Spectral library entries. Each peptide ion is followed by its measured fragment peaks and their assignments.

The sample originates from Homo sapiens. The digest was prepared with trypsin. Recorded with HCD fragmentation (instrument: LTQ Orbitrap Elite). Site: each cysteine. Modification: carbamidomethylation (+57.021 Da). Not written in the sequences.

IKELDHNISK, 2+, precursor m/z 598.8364
* 129.102 999 "y_1-H2O"
* 136.075 65
* 147.112 97 "y_1"
* 175.119 249
* 210.024 65
* 213.086 68
* 230.149 69
* 234.145 143 "y_2"
* 242.184 112 "b_2"
* 371.227 96 "b_3"
* 423.754 49
* 465.255 52
* 468.287 103
* 491.767 90
* 492.273 551
* 493.266 48
* 533.776 60 "y_9-NH3²⁺"
* 542.297 300 "y_9²⁺"
* 568.201 46
* 571.318 46
* 576.727 133
* 589.797 195
* 609.259 50
* 713.356 123 "y_6"
* 717.407 222
* 718.406 379
* 719.391 88
* 722.334 51
* 728.327 63
* 734.325 60
* 809.386 48
* 826.442 165 "y_7"
* 827.426 51
* 833.404 60 "b_7-NH3"
* 850.443 62 "b_7"
* 937.457 106
* 955.486 470 "y_8"
* 1021.501 58
* 1081.520 65
* 1096.473 48
P(correct): 0.99